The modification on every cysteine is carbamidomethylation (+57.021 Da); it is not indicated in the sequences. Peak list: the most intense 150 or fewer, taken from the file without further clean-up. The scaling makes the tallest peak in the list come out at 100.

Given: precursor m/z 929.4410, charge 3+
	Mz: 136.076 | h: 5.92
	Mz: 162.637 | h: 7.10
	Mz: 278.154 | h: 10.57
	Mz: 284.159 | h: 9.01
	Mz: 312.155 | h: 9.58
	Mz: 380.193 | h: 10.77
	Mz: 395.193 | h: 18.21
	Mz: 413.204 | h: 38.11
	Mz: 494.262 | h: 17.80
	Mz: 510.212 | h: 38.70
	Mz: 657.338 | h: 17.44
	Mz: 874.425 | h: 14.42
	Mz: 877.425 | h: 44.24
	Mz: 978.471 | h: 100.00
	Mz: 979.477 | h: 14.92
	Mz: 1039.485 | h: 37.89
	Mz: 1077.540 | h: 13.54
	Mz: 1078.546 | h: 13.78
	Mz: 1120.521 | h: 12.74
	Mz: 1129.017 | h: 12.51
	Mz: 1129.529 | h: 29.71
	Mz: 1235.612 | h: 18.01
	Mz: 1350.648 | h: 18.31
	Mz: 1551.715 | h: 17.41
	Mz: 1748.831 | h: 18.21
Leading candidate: ESITVGWHEPVSN(+0.98)GGSAVTGYHLEMK
ID confidence: moderate
Peaks accounted for: 136.08 = immonium Y; 278.15 = y2; 284.16 = internal PVS; 312.16 = b3-H2O; 380.19 = internal HLE; 413.20 = b4-H2O; 510.21 = internal GWHE; 657.34 = y5; 874.43 = y17²⁺; 877.43 = y7; 978.47 = y8; 979.48 = y8 isotope; 1039.49 = b9; 1077.54 = y9; 1078.55 = y9 isotope; 1120.52 = y21-NH3²⁺; 1129.02 = y21²⁺; 1235.61 = b11; 1551.72 = b15

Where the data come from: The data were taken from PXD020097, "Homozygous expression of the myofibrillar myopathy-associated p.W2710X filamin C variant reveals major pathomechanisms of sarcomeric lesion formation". Sample origin: Mus musculus. Sample conditions: material: soleus muscle fiber sarcoplasm, laser-microdissected; extract: tryptic digest. Digestion enzyme: trypsin. Mass spectrometer: Q Exactive.